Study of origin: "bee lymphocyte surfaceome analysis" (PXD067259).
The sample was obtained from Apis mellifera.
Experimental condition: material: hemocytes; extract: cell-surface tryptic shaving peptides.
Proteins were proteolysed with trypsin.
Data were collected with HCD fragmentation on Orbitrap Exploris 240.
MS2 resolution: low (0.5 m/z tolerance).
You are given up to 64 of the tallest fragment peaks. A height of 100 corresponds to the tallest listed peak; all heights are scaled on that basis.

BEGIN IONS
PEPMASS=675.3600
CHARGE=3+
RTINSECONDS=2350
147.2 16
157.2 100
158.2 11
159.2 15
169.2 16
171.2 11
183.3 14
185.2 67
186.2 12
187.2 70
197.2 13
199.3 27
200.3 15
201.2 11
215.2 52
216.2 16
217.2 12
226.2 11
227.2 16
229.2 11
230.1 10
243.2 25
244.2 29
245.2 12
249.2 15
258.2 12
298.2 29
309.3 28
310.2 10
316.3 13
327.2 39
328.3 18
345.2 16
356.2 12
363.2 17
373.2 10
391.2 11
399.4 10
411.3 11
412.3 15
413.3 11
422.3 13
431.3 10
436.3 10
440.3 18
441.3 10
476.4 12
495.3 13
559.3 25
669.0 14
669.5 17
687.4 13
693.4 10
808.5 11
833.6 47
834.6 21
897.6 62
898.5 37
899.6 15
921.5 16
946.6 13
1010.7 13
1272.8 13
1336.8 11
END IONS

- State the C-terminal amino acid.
  K = lysine.

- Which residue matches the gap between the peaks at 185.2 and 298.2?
  The spacing comes out at 113.0. That corresponds to leucine or isoleucine (L/I), residue mass 113.1.

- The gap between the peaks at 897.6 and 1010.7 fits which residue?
  Here the gap is 113.1, a match for leucine or isoleucine (L/I) with its residue mass of 113.1.

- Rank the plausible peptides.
  AIIEGGFPTQLPLQHM(ox)QK, 0.99

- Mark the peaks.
  147.2  y1
157.2  a2
185.2  b2
258.2  y2-17
298.2  b3
399.4  a4
422.3  y3
559.3  y4
669.0  y11(2+)
687.4  y5
897.6  y7
898.5  y7+i
1010.7  y8
1336.8  y11

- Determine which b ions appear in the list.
  b2 and b3.

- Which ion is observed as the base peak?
  Peak m/z 157.2 -> a2: the first 2 residues (AI), charge 1+, minus CO.

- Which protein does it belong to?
  Cytokine-like nuclear factor N-PAC (LOC550663, A0A7M7TFK2), residues 438 to 455.